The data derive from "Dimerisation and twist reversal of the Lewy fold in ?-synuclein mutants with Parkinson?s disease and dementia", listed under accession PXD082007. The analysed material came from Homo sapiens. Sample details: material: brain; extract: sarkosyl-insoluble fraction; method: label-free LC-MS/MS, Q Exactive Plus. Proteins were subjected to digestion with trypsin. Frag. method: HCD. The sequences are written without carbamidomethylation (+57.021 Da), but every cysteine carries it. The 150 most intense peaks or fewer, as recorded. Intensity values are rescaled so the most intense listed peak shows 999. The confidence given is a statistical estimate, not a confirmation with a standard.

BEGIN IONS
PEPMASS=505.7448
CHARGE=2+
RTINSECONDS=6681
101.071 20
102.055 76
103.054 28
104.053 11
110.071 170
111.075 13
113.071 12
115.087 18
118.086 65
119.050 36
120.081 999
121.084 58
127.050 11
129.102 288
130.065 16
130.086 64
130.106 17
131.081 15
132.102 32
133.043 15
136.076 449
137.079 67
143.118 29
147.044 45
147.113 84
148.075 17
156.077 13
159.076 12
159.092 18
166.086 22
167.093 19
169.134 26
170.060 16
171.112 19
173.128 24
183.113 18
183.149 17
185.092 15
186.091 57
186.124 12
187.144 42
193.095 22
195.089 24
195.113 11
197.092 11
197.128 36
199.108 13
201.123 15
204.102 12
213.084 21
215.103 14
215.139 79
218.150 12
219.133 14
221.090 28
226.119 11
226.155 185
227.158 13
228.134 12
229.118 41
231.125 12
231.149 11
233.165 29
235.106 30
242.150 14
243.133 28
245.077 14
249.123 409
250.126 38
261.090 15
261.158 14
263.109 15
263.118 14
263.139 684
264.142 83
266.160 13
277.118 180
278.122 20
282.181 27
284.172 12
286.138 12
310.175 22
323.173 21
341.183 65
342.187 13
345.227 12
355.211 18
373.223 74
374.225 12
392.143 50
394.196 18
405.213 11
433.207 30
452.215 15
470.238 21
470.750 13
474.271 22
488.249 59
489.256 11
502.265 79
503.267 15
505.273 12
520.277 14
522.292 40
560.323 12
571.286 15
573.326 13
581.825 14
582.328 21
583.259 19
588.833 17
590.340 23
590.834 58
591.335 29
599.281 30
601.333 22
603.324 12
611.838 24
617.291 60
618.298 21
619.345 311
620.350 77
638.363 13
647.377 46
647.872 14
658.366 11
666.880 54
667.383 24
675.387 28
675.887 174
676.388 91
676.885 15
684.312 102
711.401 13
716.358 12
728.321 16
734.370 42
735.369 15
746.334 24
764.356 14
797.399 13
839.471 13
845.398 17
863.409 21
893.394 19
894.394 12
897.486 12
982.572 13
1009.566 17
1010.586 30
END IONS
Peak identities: 118.086 is y1 +V; 394.196 is y3 +FE; 522.292 is y4 +K; 619.345 is y5 +P; 310.175 is y5++; 734.370 is y6 +D; 863.409 is y7 +E; 277.118 is b2 +FE; 392.143 is b3 +D; 617.291 is b5 +PK; 764.356 is b6 +F; 893.394 is b7 +E; 229.118 is y2-H2O; 601.333 is y5-H2O; 716.358 is y6-H2O; 845.398 is y7-H2O; 599.281 is b5-H2O; 249.123 is a2; 341.183 is int(DPK); 373.223 is int(PKF); 405.213 is int(KFE); 488.249 is int(DPKF); 502.265 is int(PKFE); 102.055 is immonium E; 120.081 is immonium F; 121.084 is immonium F 13C; 250.126 is a2 13C; 278.122 is b2 13C; 342.187 is int(DPK) 13C; 374.225 is int(PKF) 13C; 489.256 is int(DPKF) 13C; 503.267 is int(PKFE) 13C; 618.298 is b5 13C; 620.350 is y5 13C; 735.369 is y6 13C; 894.394 is b7 13C
Best candidate: FEDPKFEV
Estimated probability: 99%
Not ruled out: none in contention
PTMs: none; Molecular formula: C48H67N9O15; Bonds covered: 7 of 7; Protein match: ATP synthase peripheral stalk subunit F6, mitochondrial (ATP5PF, P18859); Location: 95-102; Species: Homo sapiens